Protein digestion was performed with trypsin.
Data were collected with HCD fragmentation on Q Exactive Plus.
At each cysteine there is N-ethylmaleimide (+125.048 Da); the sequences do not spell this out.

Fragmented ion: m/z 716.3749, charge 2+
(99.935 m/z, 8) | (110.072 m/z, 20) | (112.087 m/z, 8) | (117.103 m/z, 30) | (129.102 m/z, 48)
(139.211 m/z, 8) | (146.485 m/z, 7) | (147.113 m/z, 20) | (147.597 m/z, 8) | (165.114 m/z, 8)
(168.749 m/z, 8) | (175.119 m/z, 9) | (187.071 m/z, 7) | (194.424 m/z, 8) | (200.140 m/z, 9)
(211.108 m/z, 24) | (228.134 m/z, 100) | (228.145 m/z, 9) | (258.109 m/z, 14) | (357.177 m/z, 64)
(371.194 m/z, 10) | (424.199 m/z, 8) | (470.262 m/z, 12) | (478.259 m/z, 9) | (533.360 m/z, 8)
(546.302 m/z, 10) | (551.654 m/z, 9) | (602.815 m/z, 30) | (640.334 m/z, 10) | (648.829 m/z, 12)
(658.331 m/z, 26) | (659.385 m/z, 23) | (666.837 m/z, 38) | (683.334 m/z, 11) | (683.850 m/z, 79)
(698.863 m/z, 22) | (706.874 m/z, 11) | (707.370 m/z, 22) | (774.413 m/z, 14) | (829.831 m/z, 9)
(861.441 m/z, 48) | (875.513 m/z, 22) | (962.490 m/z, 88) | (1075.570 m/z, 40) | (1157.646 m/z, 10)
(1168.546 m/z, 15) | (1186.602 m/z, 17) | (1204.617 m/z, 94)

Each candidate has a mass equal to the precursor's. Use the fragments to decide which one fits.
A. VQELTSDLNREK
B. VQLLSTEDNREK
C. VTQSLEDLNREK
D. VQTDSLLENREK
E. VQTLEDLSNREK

(A)

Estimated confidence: 99%
Ion assignments: 112.087: immonium R-NH3, 129.102: y1-H2O, 147.113: y1, 200.140: a2, 211.108: b2-NH3, 228.134: b2, 258.109: internal QE, 357.177: b3, 371.194: internal QEL, 470.262: b4, 546.302: y4, 602.815: y10(2+), 640.334: b6-H2O, 659.385: y5, 666.837: y11(2+), 707.370: parent-H2O(2+), 774.413: y6, 861.441: y7, 962.490: y8, 1075.570: y9, 1186.602: y10-H2O, 1204.617: y10